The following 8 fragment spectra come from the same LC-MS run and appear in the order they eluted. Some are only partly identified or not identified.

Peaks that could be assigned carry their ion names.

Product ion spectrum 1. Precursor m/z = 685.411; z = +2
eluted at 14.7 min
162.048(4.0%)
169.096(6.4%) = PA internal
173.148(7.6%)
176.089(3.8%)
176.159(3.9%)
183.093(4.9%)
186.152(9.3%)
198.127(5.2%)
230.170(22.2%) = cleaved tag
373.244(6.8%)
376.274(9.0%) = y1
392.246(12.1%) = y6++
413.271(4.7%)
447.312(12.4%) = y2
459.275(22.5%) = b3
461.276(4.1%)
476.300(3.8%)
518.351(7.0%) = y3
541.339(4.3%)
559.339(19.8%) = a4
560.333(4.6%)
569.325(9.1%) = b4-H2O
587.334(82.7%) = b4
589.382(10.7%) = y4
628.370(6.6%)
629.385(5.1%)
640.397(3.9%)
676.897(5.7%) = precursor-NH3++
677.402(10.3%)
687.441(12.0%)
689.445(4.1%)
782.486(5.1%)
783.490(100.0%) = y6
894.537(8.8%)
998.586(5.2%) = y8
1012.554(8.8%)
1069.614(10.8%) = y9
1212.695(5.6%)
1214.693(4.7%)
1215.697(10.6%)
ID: (tmt)-AASQPPAAAK(tmt)
Confidence in the match: 99%
Next best: n/a
Molecular formula: C55[13C]8H106N14[15N]2O17
Theoretical neutral mass: 1368.8131 Da
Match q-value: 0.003

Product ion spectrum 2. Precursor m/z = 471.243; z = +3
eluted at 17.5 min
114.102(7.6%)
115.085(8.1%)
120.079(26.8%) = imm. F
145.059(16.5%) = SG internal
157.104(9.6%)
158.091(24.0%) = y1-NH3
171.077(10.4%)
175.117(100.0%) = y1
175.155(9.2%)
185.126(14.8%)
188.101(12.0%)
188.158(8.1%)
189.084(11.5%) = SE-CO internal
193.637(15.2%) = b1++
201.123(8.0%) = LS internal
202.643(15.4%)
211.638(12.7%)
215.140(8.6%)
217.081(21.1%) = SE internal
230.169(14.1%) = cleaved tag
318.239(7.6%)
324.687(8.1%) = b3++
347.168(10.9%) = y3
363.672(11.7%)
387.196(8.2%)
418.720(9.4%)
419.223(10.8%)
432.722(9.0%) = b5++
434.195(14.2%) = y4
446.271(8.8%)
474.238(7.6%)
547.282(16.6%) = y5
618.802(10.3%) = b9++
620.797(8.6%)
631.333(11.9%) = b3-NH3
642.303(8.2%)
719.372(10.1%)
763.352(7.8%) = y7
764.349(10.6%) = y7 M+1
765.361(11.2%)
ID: (tmt)-RFDSELSGDR as its M+1 isotope
Confidence in the match: 99%
Next best: n/a
Molecular formula: C56[13C]4H96N17[15N]O21
Theoretical neutral mass: 1409.7102 Da

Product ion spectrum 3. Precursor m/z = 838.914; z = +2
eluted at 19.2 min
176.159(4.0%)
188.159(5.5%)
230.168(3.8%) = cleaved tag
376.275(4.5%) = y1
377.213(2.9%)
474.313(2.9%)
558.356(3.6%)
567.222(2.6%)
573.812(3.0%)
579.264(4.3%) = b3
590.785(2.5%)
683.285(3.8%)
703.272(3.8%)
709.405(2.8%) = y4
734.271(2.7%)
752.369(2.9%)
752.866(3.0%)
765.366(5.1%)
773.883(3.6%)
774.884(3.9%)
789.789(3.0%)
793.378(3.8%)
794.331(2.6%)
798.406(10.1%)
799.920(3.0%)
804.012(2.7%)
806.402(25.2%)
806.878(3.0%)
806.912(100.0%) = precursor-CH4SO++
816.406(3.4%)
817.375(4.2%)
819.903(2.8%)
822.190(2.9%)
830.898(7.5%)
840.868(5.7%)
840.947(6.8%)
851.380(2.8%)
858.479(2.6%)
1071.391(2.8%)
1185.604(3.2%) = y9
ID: (tmt)-M(ox)DSSSNTFGEK(tmt)
Confidence in the match: 65%
Next best: another sequence or form [35%]

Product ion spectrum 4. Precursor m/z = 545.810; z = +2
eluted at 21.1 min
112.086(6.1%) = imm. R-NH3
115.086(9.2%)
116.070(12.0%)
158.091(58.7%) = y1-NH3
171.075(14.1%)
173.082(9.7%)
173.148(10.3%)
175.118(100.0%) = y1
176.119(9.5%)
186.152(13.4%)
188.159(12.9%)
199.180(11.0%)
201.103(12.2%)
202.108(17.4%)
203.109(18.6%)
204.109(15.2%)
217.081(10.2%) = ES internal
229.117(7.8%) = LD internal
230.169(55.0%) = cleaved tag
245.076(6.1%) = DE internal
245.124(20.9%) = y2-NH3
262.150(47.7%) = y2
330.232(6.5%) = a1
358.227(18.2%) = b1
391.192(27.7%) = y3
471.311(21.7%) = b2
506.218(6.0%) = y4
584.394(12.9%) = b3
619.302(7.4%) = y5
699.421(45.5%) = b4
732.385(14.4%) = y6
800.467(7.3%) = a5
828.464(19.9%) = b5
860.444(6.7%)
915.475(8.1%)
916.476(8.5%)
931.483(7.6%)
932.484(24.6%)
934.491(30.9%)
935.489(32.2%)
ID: (tmt)-QLLDESR as its M+1 isotope
Confidence in the match: 99%
Next best: n/a
Molecular formula: C43[13C]4H81N12[15N]O16
Theoretical neutral mass: 1088.6029 Da

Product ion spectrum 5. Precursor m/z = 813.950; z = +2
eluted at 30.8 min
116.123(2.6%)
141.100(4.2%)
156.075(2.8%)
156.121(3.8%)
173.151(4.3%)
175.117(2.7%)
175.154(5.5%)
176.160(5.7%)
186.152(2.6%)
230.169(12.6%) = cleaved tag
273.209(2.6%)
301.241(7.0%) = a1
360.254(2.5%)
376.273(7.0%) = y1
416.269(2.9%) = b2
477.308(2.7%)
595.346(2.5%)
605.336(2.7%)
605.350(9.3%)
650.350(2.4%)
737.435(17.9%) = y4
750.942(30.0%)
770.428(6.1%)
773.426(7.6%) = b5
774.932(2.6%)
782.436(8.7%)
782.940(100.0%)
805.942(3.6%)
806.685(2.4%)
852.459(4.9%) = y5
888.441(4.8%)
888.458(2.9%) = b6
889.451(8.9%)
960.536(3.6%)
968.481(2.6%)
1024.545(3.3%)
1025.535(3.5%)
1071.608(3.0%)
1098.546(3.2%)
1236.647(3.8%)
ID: (tmt)-VSLEDDPTYK(tmt) as its M+2 isotope
Confidence in the match: 65%
Next best: another sequence or form [35%]

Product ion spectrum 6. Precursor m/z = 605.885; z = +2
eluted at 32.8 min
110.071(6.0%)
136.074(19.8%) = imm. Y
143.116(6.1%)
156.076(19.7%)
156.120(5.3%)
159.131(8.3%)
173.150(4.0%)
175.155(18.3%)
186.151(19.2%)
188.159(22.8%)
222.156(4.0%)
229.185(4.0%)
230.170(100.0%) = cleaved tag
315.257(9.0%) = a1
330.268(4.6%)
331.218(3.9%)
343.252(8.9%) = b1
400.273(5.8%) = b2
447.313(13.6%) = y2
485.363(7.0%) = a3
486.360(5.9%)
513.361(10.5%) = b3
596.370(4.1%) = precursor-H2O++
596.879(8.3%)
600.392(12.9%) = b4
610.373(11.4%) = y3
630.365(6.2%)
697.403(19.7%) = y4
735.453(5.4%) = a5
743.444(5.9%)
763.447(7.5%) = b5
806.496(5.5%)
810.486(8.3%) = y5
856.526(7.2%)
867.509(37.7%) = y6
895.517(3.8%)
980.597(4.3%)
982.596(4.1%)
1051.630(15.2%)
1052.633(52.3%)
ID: (tmt)-IGLSYAK(tmt) as its M+1 isotope
Confidence in the match: 95%
Next best: n/a
Molecular formula: C51[13C]8H98N10[15N]2O14
Theoretical neutral mass: 1208.7535 Da

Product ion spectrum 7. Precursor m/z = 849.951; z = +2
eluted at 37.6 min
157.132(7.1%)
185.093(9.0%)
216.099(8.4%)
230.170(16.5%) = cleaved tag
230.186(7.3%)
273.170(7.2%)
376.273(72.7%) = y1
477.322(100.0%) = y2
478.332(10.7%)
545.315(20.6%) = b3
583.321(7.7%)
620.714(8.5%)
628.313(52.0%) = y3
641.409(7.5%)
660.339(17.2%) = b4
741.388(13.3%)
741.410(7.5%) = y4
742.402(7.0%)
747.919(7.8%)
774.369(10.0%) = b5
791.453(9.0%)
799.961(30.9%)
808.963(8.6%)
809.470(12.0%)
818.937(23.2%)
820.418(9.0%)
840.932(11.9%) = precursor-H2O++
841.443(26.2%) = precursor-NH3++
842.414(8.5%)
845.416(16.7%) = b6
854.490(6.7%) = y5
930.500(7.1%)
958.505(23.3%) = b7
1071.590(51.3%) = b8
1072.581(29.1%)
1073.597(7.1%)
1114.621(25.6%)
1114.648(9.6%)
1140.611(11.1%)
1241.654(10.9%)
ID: (tmt)-TDVDNALLC(triox)TK(tmt)
Confidence in the match: 90%
Next best: n/a
Molecular formula: C65[13C]8H125N15[15N]2O26S
Theoretical neutral mass: 1697.8911 Da

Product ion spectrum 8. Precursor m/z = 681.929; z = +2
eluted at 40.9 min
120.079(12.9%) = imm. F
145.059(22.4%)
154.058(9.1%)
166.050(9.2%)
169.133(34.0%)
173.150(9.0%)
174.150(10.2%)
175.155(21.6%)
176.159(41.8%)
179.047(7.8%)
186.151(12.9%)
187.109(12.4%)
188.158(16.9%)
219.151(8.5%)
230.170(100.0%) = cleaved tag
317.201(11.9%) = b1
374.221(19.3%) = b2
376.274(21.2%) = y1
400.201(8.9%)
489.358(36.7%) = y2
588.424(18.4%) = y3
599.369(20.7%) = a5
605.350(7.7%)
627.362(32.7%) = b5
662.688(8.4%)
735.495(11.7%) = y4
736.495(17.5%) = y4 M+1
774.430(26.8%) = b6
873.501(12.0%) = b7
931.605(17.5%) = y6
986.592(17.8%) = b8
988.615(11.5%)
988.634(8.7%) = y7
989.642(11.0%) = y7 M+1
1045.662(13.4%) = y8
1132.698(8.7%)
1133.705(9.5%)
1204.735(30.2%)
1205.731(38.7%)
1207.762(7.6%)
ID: (tmt)-SGGPVFVLK(tmt) as its M+1 isotope
Confidence in the match: 99%
Next best: n/a
Molecular formula: C59[13C]8H110N12[15N]2O15
Theoretical neutral mass: 1360.8484 Da

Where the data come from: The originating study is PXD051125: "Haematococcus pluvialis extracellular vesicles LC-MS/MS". Recorded for this sample: organism: Haematococcus pluvialis; material: extracellular vesicles from culture medium; treatment: high light (350 µmol/m2/s) and sodium acetate (45 mM) stress; extract: exosome protein extraction kit, tryptic peptides; method: TMT labelling, HPLC fractionation, LC-MS/MS. The digesting enzyme was trypsin.